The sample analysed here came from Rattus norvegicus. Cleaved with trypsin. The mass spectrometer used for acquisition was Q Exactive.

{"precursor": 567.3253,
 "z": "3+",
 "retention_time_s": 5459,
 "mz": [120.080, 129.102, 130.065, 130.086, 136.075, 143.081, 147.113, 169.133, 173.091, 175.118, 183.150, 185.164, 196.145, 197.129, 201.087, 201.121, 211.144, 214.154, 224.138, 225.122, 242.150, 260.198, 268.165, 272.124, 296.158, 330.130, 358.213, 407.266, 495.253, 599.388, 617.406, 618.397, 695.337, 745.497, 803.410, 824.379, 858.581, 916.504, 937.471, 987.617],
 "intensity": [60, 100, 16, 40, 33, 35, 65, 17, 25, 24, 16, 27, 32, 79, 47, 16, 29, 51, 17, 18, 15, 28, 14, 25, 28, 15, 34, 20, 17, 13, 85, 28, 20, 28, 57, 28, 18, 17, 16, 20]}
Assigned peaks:
ion	m/z
y1-H2O	129.102
y5	617.406
y1	147.113
immonium F	120.080
a2	214.154
internal AE	201.087
y1-NH3	130.086
internal AA	143.081
internal PLF	358.213
internal PL	211.144
b8-H2O	824.379
b3-NH3	296.158
y6	745.497
y2	260.198
internal AAE	272.124
internal AE-CO	173.091
y8	987.617
y3	407.266
b7-H2O	695.337
b2-NH3	225.122
y7	858.581
b2-H2O	224.138
b5-H2O	495.253
b9-H2O	937.471
internal PL-CO	183.150
internal EAE	330.130
b2	242.150
Suggested sequence: QLAAEAEELKPLFLK (confidence 99%)
Modifications: none
Elemental formula: C79H130N18O23
Calculated monoisotopic mass: 1698.9556 Da
Precursor error: -0.9 ppm
Protein match: Sterol O-acyltransferase 1 (Soat1, O70536)
Protein positions: 48-62
Order taken from the database: Q1-L2, A3-E7, P11-L12